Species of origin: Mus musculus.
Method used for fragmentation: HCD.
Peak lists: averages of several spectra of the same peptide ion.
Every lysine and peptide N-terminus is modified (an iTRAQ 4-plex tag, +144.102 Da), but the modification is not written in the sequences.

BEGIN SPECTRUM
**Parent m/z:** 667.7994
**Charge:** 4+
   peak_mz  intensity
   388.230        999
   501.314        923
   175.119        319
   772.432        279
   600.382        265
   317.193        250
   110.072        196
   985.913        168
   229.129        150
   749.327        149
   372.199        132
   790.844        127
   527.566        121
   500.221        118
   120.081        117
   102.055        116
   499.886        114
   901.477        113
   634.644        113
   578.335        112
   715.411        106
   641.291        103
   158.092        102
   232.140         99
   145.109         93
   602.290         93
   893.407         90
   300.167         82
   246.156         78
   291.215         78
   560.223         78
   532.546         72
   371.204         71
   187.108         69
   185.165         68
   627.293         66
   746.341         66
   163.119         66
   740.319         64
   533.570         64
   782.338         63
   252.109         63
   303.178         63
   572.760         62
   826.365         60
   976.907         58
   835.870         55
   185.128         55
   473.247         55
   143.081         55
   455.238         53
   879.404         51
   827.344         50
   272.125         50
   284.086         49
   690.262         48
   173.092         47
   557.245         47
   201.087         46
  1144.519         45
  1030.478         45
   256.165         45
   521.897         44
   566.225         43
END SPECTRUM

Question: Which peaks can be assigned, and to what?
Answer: y1 +R at 175.119, y2 +A at 246.156, y3 +A at 317.193, y4 +A at 388.230, y5 +L at 501.314, y6 +V at 600.382, y7 +D at 715.411, y8 +G at 772.432, y9 +E at 901.477, b1 +S at 232.140, b2 +A at 303.178, b13³⁺ at 532.546, b14³⁺ +T at 566.225, y1-NH3 at 158.092, y2-NH3 at 229.129, y3-NH3 at 300.167, y4-NH3 at 371.204, b3-H3PO4 at 372.199, b4-H3PO4 at 473.247, b5-H3PO4 at 602.290, b7-H3PO4 at 746.341, b8-H3PO4 at 893.407, b9-H3PO4 at 1030.478, b10-H3PO4 at 1144.519, b10-H3PO4²⁺ at 572.760, b11-H3PO4²⁺ at 641.291, b13-H3PO4²⁺ at 749.327, b18-H3PO4²⁺ at 985.913, AA internal at 143.081, TA internal at 173.092, LA internal at 185.128, AE internal at 201.087, HN internal at 252.109, LAA internal at 256.165, GDV internal at 272.125, imm(E) at 102.055, imm(H) at 110.072, imm(F) at 120.081, intact tag at 145.109

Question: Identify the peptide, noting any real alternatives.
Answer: SAS[Phospho]TESGFHNHTDTAEGDVLAAAR - probable, 85%; alternatively SAST[Phospho]ESGFHNHTDTAEGDVLAAAR - outside chance, 5%; alternatively SASTES[Phospho]GFHNHTDTAEGDVLAAAR - outside chance, 5%
The peaks do not settle the modification site.